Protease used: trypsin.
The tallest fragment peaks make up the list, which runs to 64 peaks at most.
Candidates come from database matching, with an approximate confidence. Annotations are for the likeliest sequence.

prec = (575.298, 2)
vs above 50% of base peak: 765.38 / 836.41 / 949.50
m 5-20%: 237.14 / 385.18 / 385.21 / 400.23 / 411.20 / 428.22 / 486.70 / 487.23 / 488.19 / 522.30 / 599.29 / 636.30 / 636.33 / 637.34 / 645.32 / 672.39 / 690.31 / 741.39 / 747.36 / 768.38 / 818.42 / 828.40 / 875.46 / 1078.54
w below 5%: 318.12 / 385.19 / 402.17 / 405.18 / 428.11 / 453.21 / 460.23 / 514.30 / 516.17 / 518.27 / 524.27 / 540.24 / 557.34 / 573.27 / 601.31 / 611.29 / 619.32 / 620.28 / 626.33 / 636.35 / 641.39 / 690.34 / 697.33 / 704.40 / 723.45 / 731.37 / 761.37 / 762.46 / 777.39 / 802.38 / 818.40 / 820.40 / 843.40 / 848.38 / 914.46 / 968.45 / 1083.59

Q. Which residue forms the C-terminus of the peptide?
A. K, that is, lysine.

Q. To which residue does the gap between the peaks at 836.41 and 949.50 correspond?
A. gap=113.09; residue=leucine or isoleucine (L/I); residue mass=113.08

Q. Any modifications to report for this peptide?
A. No modifications to list.

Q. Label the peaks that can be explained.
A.
y4: 522.30
y5: 636.33
y6: 765.38
y7: 836.41
y8: 949.50
y9: 1078.54
b4: 385.21
b7: 741.39
y5-17: 619.32
y6-18: 747.36
y7-18: 818.40
int. LAEN: 428.22

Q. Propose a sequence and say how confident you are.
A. AELAENLFDK (prob. 0.99)

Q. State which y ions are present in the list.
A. y4, y5, y6, y7, y8 and y9.

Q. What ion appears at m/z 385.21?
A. For m/z 385.21, the assignment is b4: the first 4 residues (AELA), charge 1+.

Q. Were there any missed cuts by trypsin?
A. It has none.

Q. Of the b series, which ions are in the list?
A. b4 and b7.